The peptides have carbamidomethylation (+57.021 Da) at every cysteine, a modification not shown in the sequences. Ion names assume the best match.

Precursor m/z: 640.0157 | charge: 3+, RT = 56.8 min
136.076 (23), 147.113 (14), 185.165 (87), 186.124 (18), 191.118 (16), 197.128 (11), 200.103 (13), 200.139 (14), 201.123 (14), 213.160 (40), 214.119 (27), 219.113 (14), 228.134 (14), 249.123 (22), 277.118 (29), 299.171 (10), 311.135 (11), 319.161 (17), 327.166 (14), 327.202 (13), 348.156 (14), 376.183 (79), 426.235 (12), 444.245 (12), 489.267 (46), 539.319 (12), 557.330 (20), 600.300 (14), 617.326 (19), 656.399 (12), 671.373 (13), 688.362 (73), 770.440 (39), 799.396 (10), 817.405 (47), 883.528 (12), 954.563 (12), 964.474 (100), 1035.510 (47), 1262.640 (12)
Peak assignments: y1 +K at 147.11, y3 +GD at 319.16, y4 +G at 376.18, y5 +I at 489.27, y6 +Q at 617.33, y7 +A at 688.36, y8 +E at 817.41, y9 +F at 964.47, y10 +A at 1035.51, y12 +NL at 1262.64, b2 +VL at 213.16, b5 +GSS at 444.25, b6 +L at 557.33, b7 +V at 656.40, b8 +N at 770.44, b9 +L at 883.53, b10 +A at 954.56, y6-NH3 at 600.30, y8-H2O at 799.40, b5-H2O at 426.24, b6-H2O at 539.32, a2 at 185.17, internal VN-CO at 186.12, internal AF-CO at 191.12, internal AQ at 200.10, internal NL-CO at 200.14, internal SL at 201.12, internal VN at 214.12, internal AF at 219.11, internal NL at 228.13, internal FE-CO at 249.12, internal FE at 277.12, internal NLA at 299.17, internal LVN at 327.20, internal AFE at 348.16
Call: VLGSSLVNLAFEAQIGGDK
Confidence: 0.99
Formula: C85H140N22O28; Theoretical neutral mass: 1917.0207 Da; Precursor mass error: +2.4 ppm; Source protein: Methylenetetrahydrofolate--tRNA-(uracil-5-)-methyltransferase TrmFO (trmFO, B5Y8G1); Measured neutral mass: 1917.025 Da; Stretches of unproven order: V1-L2, G3-S5, G17-D18

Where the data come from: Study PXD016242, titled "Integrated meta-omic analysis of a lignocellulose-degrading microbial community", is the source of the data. Sample details: organism: SEM1b microbial consortium (Ruminiclostridium thermocellum, Coprothermobacter proteolyticus, Methanothermobacter thermautotrophicus and others); material: cells from culture; medium: spruce cellulose medium; time: 23 h. The digest was prepared with trypsin. MS instrument: Q Exactive | fragmentation: HCD.